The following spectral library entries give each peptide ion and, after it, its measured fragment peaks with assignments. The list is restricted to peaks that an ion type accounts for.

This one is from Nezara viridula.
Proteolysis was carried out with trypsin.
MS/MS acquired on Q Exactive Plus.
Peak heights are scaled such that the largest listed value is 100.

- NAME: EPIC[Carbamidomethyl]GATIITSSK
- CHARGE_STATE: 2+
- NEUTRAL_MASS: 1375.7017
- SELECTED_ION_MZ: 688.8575
"idx","m/z","intensidade","atribuição"
"1","129.102","12","y1-H2O"
"2","130.087","5","y1-NH3"
"3","133.043","33","imm C(cam)"
"4","147.113","9","y1"
"5","183.149","11","int(PI-CO)"
"6","199.108","10","a2"
"7","209.092","25","b2-H2O"
"8","211.144","4","int(PI)"
"9","216.134","2","y2-H2O"
"10","218.059","6","int(C[Carbamidomethyl]G)"
"11","227.101","8","b2"
"12","234.144","12","y2"
"13","246.128","5","int(IC[Carbamidomethyl]-CO)"
"14","274.121","9","int(IC[Carbamidomethyl])"
"15","289.096","10","int(C[Carbamidomethyl]GA)"
"16","321.176","24","y3"
"17","340.189","4","b3"
"18","343.198","4","int(GATI)"
"19","390.145","4","int(C[Carbamidomethyl]GAT)"
"20","422.224","50","y4"
"21","482.206","8","b4-H2O"
"22","500.220","2","b4"
"23","510.264","10","y10-H2O(2+)"
"24","519.268","26","y10(2+)"
"25","535.308","37","y5"
"26","539.228","12","b5-H2O"
"27","575.811","7","y11(2+)"
"28","610.262","9","b6-H2O"
"29","624.336","13","y12(2+)"
"30","648.392","19","y6"
"31","711.315","7","b7-H2O"
"32","749.439","40","y7"
"33","820.475","21","y8"
"34","859.490","6","y9-H2O"
"35","877.497","100","y9"
"36","1019.522","5","y10-H2O"
"37","1020.497","6","y10-NH3"
"38","1037.528","71","y10"
"39","1150.606","18","y11"
//
Confidence in the match: firm, 99%

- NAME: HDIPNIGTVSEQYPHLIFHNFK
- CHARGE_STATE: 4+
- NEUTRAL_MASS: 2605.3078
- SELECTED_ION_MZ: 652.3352
"idx","m/z","intensidade","atribuição"
"1","212.103","10","int(PN)"
"2","253.092","23","b2"
"3","325.186","4","int(IPN)"
"4","345.139","16","int(SEQ)"
"5","345.682","4","b6(2+)"
"6","348.165","15","b3-H2O"
"7","366.176","58","b3"
"8","374.190","4","b7(2+)"
"9","408.222","13","y3"
"10","451.248","25","y7-NH3(2+)"
"11","465.244","3","b9-H2O(2+)"
"12","508.205","5","int(SEQY)"
"13","528.289","5","y8(2+)"
"14","545.286","4","y4"
"15","576.818","12","y9(2+)"
"16","577.270","100","b5"
"17","647.831","10","precursor-H2O(4+)"
"18","648.079","11","precursor-NH3(4+)"
"19","662.363","3","a6"
"20","690.363","17","b6"
"21","692.350","14","y5"
"22","713.869","5","y11-NH3(2+)"
"23","714.368","6","y11-NH3(2+) M+1"
"24","722.378","3","y11(2+)"
"25","747.374","13","b7"
"26","777.896","5","y12-H2O(2+)"
"27","786.899","6","y12(2+)"
"28","805.433","17","y6"
"29","830.417","79","y13(2+)"
"30","848.427","4","b8"
"31","849.436","4","b8 M+1"
"32","879.954","6","y14(2+)"
"33","880.451","11","y14(2+) M+1"
"34","918.518","11","y7"
"35","930.472","10","y15(2+)"
"36","949.978","14","y16-H2O(2+)"
"37","950.482","26","y16-NH3(2+)"
"38","958.985","12","y16(2+)"
"39","1055.581","3","y8"
"40","1152.632","34","y9"
"41","1315.697","10","y10"
//
Confidence in the match: firm, 99%

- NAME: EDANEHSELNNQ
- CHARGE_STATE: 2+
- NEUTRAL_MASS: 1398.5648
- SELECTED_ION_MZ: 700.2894
"idx","m/z","intensidade","atribuição"
"1","101.071","28","imm Q"
"2","102.055","20","a1"
"3","110.071","7","imm H"
"4","130.050","63","y1-NH3"
"5","147.077","100","y1"
"6","217.082","7","a2"
"7","227.067","42","b2-H2O"
"8","228.133","10","int(LN)"
"9","229.092","22","int(NN)"
"10","244.092","58","y2-NH3"
"11","245.076","31","b2"
"12","261.119","67","y2"
"13","340.123","5","b6-NH3(2+)"
"14","358.136","28","y3-NH3"
"15","375.160","9","y3"
"16","559.193","6","b5"
"17","570.233","9","b10(2+)"
"18","618.740","18","b11-NH3(2+)"
"19","668.263","18","a6"
"20","678.247","24","b6-H2O"
"21","696.261","23","b6"
"22","765.277","25","b7-H2O"
"23","783.287","19","b7"
"24","824.353","6","y7-NH3"
"25","894.325","74","b8-H2O"
"26","912.330","52","b8"
"27","997.417","8","a9"
"28","1007.406","42","b9-H2O"
"29","1008.393","22","b9-NH3"
"30","1025.419","60","b9"
"31","1121.447","33","b10-H2O"
"32","1139.464","42","b10"
"33","1235.474","15","b11-H2O"
"34","1236.464","18","b11-NH3"
"35","1253.503","30","b11"
//
Confidence in the match: firm, 99%